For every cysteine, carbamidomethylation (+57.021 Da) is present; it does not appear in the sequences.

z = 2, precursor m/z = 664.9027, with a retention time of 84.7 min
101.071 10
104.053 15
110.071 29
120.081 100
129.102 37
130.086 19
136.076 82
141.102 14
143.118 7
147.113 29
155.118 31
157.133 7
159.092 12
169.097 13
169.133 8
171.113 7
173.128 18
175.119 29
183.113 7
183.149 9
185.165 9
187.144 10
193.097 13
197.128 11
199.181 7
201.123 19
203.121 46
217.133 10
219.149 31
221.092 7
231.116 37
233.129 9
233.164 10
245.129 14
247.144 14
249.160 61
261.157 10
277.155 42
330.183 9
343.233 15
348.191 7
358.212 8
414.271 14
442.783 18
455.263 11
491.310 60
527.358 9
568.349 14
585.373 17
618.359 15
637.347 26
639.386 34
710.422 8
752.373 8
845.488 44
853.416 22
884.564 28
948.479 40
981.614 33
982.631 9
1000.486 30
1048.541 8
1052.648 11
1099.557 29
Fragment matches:
ion	m/z
imm F	120.08
y1-H2O	129.10
y1-NH3	130.09
imm Y	136.08
y1	147.11
a2	249.16
b2	277.16
b3-H2O	330.18
y3	343.23
b3	348.19
internal PFI	358.21
y4	414.27
y8(2+)	442.78
internal PPFI	455.26
y9(2+)	491.31
y5	527.36
internal PPFIL	568.35
internal PPFILA	639.39
y8	884.56
y9	981.61
y10	1052.65
ID: LYAPPFILAPVK, very strong, 99%
Explained intensity: 47%; Protein's organism: Homo sapiens

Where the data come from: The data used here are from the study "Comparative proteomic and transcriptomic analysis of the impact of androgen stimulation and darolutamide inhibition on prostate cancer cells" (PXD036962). The sample material stems from Homo sapiens. Experimental condition: strain: VCaP; material: prostate cancer cell line. Enzyme used for proteolysis: trypsin. Tandem mass spectra were obtained on Q Exactive Plus by means of HCD fragmentation.